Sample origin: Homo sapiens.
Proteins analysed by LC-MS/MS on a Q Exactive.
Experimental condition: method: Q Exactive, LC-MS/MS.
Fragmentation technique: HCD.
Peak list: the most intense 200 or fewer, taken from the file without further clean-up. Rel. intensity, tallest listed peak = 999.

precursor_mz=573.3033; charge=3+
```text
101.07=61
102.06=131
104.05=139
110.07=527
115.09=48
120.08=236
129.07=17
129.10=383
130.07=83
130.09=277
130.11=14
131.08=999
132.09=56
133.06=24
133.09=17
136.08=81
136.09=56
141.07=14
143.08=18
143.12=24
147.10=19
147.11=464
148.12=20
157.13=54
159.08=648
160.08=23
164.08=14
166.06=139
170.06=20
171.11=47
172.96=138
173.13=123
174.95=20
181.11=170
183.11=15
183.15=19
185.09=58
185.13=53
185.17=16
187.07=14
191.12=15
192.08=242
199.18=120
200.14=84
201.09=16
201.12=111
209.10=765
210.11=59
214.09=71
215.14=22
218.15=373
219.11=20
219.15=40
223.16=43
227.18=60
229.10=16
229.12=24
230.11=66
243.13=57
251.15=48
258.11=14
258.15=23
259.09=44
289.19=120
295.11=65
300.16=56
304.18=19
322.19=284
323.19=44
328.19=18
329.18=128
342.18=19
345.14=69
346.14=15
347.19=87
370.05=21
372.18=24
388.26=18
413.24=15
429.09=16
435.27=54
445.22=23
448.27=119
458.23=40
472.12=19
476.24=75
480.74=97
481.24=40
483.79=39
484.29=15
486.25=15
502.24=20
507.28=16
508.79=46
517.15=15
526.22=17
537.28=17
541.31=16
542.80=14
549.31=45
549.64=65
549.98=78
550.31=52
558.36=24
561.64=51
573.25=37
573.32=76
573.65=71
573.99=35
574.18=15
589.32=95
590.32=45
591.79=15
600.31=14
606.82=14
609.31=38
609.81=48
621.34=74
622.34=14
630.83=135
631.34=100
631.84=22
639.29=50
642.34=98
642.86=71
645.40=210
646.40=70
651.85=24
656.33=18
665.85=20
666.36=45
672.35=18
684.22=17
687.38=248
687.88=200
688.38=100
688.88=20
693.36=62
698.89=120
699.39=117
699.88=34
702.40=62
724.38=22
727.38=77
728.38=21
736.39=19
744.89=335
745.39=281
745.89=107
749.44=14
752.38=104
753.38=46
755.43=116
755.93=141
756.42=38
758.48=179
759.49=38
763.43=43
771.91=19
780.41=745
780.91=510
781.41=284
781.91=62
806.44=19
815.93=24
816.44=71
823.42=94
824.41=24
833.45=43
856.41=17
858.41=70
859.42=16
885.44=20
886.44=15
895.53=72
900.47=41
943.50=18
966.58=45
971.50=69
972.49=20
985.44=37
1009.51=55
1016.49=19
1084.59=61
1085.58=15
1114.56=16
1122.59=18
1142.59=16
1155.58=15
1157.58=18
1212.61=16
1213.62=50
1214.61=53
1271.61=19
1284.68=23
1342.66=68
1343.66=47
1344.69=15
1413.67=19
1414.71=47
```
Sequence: SAADIARAEMLLEEAK
ID confidence: 99%
Lower-ranked matches: nothing close
Chemical formula: C72H124N20O26S
Precursor error: +9.6 ppm
Share of listed intensity explained: 50%
Protein match: Laminin subunit beta-1 (LAMB1, P07942)
Protein positions: 1564-1579
Taxon: Homo sapiens
Order not shown by the fragments: A6-E9
Labelled peaks: 102.06 = imm E | 104.05 = imm M | 115.09 = internal AA-CO | 129.10 = y1-H2O | 130.09 = y1-NH3 | 130.11 = y1-H2O isotope | 131.08 = a2 | 132.09 = a2 isotope | 141.07 = b2-H2O | 143.08 = internal AA | 147.11 = y1 | 148.12 = y1 isotope | 157.13 = internal IA-CO | 159.08 = b2 | 160.08 = b2 isotope | 185.13 = internal IA | 187.07 = internal AD | 199.18 = internal LL-CO | 200.14 = y2-H2O | 201.09 = internal AE | 201.12 = y2-NH3 | 215.14 = internal LE-CO | 218.15 = y2 | 219.15 = y2 isotope | 227.18 = internal LL | 229.12 = internal DI | 230.11 = b3 | 243.13 = internal LE | 258.11 = internal AAD | 259.09 = internal EE | 300.16 = internal ADI | 329.18 = y3-H2O | 345.14 = b4 | 346.14 = b4 isotope | 347.19 = y3 | 372.18 = internal LEE | 458.23 = b5 | 476.24 = y4 | 589.32 = y5 | 590.32 = y5 isotope | 630.83 = y11++ | 687.38 = y12++ | 687.88 = y12++ isotope | 688.38 = y12++ 2nd isotope | 688.88 = y12++ 3rd isotope | 702.40 = y6 | 744.89 = y13++ | 745.39 = y13++ isotope | 745.89 = y13++ 2nd isotope | 780.41 = y14++ | 780.91 = y14++ isotope | 781.41 = y14++ 2nd isotope | 781.91 = y14++ 3rd isotope | 815.93 = y15++ | 833.45 = y7 | 885.44 = b9 | 886.44 = b9 isotope | 1016.49 = b10